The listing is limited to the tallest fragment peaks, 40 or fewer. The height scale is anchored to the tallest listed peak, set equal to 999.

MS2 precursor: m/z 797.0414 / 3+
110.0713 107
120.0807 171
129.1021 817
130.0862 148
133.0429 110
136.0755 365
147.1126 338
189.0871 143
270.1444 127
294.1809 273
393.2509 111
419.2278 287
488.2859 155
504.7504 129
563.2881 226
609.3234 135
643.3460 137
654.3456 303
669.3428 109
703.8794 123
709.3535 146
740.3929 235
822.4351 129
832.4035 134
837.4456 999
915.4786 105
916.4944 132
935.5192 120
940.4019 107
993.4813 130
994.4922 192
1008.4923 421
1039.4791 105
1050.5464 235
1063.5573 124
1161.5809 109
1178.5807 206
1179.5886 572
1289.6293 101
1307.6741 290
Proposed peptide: SHLMSLYSAC[Carbamidomethyl]SSEVPPGPVDQK [fairly confident, 90%]
Molecular formula: C102H161N27O35S2
Precursor mass error: -2.8 ppm
Matched intensity: 46%
Bonds covered: 6 of 21
Protein's organism: Mus musculus
Observed mass: 2388.102 Da
Order not fixed by the main ion series: S1-L6, S8-V14, G17-Q21
Fragment ions:
110.0713: H immonium
129.1021: y1-H2O
130.0862: y1-NH3
133.0429: C(cam) immonium
136.0755: Y immonium
147.1126: y1
294.1809: internal VPP
419.2278: y8(2+)
643.3460: y6
669.3428: b6
740.3929: y7
832.4035: b7
837.4456: y8

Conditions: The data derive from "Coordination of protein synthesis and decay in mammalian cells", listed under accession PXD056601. The sample analysed here came from Mus musculus. Proteins were digested with trypsin. Acquisition details: instrument Orbitrap Exploris 480, fragmentation HCD.